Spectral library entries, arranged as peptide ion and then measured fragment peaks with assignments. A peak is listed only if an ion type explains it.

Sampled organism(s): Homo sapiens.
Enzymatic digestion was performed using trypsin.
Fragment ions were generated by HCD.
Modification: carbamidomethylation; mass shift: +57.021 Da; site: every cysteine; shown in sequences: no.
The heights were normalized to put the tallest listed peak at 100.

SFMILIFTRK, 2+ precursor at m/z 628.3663
1. 104.053 31.7 = imm(M)
2. 120.081 62.3 = imm(F)
3. 129.102 35.2 = y1-H2O
4. 130.086 8.9 = y1-NH3
5. 147.113 9.2 = y1
6. 199.180 10.3 = int. IL-CO
7. 207.113 100.0 = a2
8. 217.137 25.0 = int. MI-CO
9. 227.175 10.5 = int. IL
10. 235.107 97.7 = b2
11. 245.131 13.9 = int. MI
12. 358.215 5.4 = int. MIL
13. 366.148 39.5 = b3
14. 404.262 5.6 = y3
15. 479.232 8.9 = b4
16. 534.303 5.2 = y4-NH3
17. 551.330 32.7 = y4
18. 664.414 45.0 = y5
19. 760.471 5.8 = y6-NH3
20. 777.497 68.5 = y6
21. 890.581 30.2 = y7
22. 1021.625 22.2 = y8
Confidence: secure, 99%